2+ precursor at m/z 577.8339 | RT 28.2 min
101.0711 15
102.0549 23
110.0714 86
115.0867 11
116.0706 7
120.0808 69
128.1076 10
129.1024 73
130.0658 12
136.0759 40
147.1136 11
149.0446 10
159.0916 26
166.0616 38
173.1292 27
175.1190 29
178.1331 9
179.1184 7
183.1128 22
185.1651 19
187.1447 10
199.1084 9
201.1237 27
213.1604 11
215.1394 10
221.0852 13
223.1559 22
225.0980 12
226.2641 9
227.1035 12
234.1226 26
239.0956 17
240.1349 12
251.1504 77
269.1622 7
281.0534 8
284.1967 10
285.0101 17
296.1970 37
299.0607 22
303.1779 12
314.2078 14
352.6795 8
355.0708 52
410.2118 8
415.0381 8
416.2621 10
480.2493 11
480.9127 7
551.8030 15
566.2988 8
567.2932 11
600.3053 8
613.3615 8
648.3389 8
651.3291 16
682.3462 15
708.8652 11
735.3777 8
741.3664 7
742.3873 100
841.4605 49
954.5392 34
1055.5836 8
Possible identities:
#1 VTLVYYLAGR - 0.99
Modified residues: none
Precursor error: +3.2 ppm
Share of listed intensity explained: 30%
Cleavages seen: 7 of 9
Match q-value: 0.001
Protein: Beta-1,4-galactosyltransferase 1 (B4GALT1, P15291)
Residues: 36-45
Species: Homo sapiens
Observed mass: 1153.653 Da
Order not fixed by the main ion series: A8-G9
What each peak is: {"y1": 175.12, "y3": 303.18, "y4": 416.26, "y6": 742.39, "y7": 841.46, "y8": 954.54, "y9": 1055.58, "b2": 201.12, "b3": 314.21, "b2-18": 183.11, "b3-18": 296.20, "a2": 173.13, "immonium Y": 136.08}

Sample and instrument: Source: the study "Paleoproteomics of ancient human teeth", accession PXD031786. Species: Homo sapiens. Metaproteomes of ancient human teeth from historic sites were characterised by shotgun proteomics to identify human and microbial proteins and their origins. Several teeth were each analysed as multiple sub-samples, using an iterative database search strategy. Conditions of this sample: material: ancient tooth. Digestion: trypsin. Instrument = Orbitrap Exploris 480.